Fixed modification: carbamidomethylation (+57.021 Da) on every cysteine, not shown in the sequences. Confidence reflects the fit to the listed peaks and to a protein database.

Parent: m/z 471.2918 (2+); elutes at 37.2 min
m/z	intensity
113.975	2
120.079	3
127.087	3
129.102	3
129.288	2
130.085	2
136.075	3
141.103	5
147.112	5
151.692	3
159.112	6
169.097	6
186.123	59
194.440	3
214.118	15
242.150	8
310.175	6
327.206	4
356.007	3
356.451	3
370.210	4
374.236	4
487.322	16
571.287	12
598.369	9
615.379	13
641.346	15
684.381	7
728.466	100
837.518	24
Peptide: NVLQLQVK
Probability: 0.99
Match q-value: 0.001; Species: Drosophila melanogaster; Order not fixed by the main ion series: N1-V2, Q6-V7
Fragment matches:
ion	m/z
y(6)	728.466
a(2)	186.123
y(4)	487.322
b(2)	214.118
y(5)	615.379
internal LQ	242.150
b(3)-NH3	310.175
y(1)	147.112
b(3)	327.206
y(3)	374.236
internal QLQ	370.210
y(1)-H2O	129.102
y(1)-NH3	130.085

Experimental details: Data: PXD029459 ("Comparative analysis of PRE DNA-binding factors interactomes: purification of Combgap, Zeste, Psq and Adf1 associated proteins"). Origin (species): Drosophila melanogaster. Sample conditions: strain: S2 cells; material: nuclear extract; extract: immunoprecipitation eluate. Enzyme used for proteolysis: trypsin. These spectra were measured on Orbitrap Fusion Lumos.